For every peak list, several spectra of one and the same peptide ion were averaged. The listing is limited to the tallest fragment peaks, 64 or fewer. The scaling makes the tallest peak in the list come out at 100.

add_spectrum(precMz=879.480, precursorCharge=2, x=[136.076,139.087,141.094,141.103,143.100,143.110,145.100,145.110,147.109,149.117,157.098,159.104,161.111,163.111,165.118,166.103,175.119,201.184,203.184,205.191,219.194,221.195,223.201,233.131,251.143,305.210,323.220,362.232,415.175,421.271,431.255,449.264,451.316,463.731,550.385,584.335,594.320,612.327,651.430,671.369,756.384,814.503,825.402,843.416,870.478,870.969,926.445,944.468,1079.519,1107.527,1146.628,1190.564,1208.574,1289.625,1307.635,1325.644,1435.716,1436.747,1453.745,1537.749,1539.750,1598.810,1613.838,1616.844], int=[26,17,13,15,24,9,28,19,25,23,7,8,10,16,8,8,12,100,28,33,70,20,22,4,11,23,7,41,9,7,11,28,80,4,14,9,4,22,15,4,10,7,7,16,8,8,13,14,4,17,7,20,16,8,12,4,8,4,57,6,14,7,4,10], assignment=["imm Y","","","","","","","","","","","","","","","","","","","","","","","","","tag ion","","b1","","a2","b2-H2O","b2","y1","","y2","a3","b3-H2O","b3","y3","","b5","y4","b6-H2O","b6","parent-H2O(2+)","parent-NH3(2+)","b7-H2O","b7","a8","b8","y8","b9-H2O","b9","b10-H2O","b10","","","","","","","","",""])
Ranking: {"[iTRAQ8plex]-GSYSGSTYTVK[iTRAQ8plex]": "99%"}
Modified residues: an iTRAQ 8-plex tag on the N-terminus and an iTRAQ 8-plex tag on K11; Elemental formula: C64[13C]14H124N18[15N]2O25; Calculated monoisotopic mass: 1756.9457 Da; Matched intensity: 40%; Protein: Murein hydrolase activator NlpD (nlpD, P0ADA3); Position in protein: 116-126; Organism: Escherichia coli; Residues whose order the peaks leave open: S4-G5

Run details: Sampled organism(s): Escherichia coli. Fragment ions were generated by HCD.